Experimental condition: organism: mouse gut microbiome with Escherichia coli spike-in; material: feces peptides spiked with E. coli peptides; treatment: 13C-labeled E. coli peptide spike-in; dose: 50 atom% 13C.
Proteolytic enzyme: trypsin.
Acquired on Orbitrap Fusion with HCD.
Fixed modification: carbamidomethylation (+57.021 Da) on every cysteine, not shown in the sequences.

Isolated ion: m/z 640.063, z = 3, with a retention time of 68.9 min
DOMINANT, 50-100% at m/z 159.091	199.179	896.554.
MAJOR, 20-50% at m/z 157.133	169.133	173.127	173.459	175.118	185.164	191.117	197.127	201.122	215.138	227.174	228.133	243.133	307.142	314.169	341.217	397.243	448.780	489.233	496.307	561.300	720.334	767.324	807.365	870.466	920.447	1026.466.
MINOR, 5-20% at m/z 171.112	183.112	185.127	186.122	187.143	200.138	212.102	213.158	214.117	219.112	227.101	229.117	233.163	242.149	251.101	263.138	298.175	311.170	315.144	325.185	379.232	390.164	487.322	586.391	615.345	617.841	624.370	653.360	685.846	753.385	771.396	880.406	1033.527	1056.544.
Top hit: LIPVTVVQATPNVVLQVK
Match probability: 0.60
Ion assignments: 199.179 is a2, 227.174 is b2, 448.780 is y8++, 487.322 is y4, 586.391 is y5, 896.554 is y8